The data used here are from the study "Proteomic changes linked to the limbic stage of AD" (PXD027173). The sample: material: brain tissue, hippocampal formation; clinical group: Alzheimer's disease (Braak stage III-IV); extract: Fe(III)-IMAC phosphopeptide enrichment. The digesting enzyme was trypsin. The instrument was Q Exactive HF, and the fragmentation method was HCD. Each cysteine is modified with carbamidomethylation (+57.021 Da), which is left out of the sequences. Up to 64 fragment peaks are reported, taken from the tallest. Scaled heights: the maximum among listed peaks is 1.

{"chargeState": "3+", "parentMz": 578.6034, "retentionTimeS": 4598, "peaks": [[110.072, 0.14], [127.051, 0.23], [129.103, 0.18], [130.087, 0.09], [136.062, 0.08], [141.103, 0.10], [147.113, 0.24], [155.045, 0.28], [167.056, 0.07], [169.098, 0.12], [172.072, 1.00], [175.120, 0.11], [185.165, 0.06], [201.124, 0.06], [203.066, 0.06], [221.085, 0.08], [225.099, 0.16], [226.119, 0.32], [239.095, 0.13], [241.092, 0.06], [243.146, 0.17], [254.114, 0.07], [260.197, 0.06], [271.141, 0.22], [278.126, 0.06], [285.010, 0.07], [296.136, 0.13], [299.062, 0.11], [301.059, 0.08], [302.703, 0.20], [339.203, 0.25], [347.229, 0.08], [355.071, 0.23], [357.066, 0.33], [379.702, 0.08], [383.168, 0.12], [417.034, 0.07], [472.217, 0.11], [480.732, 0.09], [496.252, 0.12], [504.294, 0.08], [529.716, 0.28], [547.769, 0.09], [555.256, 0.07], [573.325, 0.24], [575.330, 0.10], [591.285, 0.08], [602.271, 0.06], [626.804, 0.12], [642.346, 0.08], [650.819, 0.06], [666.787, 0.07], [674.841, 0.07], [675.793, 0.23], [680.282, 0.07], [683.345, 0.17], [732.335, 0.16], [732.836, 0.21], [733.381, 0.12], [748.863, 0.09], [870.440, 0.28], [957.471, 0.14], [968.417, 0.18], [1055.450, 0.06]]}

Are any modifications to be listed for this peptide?
Yes (phosphorylation on S11).

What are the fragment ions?
y1 +K (147.11), y2 +I (260.20), y3 +S (347.23), y5 +PE (573.33), y8 +PMS[+79.9663] (968.42), y9 +S (1055.45), y12++ +ASH (675.79), y13++ +L (732.34), b2 +GN (172.07), b3 +V (271.14), y1-H2O (129.10), y1-NH3 (130.09), y6-H3PO4 (642.35), y8-H3PO4 (870.44), y9-H3PO4 (957.47), y10-H3PO4++ (547.77), y11-H3PO4++ (591.29), y12-H3PO4++ (626.80), y12-H2O++ (666.79), y13-H3PO4++ (683.35), b2-NH3 (155.05), b3-NH3 (254.11), a3 (243.15), SI internal (201.12), SH internal (225.10), ASH-H2O internal (278.13), ASH internal (296.14), ASHS internal (383.17), immonium H (110.07), y13++ isotope (732.84)

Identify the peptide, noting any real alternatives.
GNVLASHSPMS[+79.9663]PESIK
Conf.: 0.99

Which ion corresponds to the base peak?
The ion at m/z 172.072 is b2, corresponding to the first 2 residues (GN), charge 1+.

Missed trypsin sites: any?
None.